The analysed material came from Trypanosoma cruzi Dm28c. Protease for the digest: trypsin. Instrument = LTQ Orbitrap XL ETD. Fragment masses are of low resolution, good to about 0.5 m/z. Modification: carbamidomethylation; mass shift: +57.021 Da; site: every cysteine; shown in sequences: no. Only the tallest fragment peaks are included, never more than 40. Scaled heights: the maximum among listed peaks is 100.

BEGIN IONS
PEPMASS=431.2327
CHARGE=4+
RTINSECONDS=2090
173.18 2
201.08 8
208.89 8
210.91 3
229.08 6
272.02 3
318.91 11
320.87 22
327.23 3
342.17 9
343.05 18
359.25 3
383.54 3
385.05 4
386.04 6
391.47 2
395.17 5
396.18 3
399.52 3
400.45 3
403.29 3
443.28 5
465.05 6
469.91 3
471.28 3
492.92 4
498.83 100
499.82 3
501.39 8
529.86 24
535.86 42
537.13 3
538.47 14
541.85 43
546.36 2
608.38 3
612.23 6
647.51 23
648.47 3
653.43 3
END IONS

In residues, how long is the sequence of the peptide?
It has 15 residues.

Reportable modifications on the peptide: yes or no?
No, there is none to report.

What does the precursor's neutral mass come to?
Computed: 1720.902 Da. Method: (m/z − 1.00728) × 4.

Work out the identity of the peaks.
201.08: a2, 229.08: b2, 272.02: y2, 386.04: y3, 443.28: y4, 469.91: y8++, 498.83: y13+++, 538.47: y9++, 541.85: y14+++, 647.51: y11++ or b6, 653.43: y6

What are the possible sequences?
1. VETVAFHREPLGNPR	99%

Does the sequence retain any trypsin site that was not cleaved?
1 in total, after R8.

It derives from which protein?
Mitochondrial processing peptidase alpha subunit (TCDM_06891, V5BB16), residues 255 to 269.

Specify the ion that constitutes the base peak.
m/z 498.83 is identified as y13+++, representing the last 13 residues (TVAFHREPLGNPR), charge 3+.

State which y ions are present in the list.
y2, y3, y4, y6, y8, y9, y13 and y14.